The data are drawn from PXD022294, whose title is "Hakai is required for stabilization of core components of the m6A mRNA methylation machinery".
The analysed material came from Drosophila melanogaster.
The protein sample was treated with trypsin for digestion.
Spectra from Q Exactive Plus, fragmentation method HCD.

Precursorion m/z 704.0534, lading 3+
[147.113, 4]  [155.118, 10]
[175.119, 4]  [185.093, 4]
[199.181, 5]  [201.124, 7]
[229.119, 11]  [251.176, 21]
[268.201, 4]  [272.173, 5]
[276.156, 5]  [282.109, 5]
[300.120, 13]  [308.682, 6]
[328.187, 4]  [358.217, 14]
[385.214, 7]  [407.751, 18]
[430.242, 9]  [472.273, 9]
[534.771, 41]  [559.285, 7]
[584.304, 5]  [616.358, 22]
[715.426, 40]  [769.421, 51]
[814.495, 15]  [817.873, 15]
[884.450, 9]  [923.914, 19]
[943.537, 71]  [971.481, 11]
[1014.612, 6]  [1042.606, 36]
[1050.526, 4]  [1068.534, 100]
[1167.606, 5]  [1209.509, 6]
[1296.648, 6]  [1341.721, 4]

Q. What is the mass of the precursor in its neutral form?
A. 2109.138 Da. Working: subtract the proton mass 1.00728 from the m/z, then multiply by 3.

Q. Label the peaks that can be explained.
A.
175.119  y1
272.173  y2
430.242  y4
559.285  y5
769.421  y7
385.214  y7 2+
884.450  y8
971.481  y9
1068.534  y10
534.771  y10 2+
1167.606  y11
584.304  y11 2+
1296.648  y12
616.358  b5
308.682  b5 2+
715.426  b6
358.217  b6 2+
814.495  b7
407.751  b7 2+
943.537  b8
472.273  b8 2+
1042.606  b9
1341.721  b12
1050.526  y10-H2O
1014.612  a9
185.093  int(PS)
201.124  int(VE-CO)
229.119  int(VE)
282.109  int(PSD-H2O)
300.120  int(PSD)
328.187  int(VVE)

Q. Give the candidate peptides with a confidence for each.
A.
* RAFLQVVEVPSDPIEGTPR, 99%

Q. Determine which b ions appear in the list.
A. b5, b6, b7, b8, b9 and b12.

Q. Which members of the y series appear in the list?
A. y1, y2, y4, y5, y7, y8, y9, y10, y11 and y12.

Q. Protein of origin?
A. Lariat debranching enzyme (ldbr, Q9VSD7), residues 293 to 311.

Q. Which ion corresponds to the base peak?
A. m/z 1068.534 = y10; the last 10 residues (PSDPIEGTPR), charge 1+.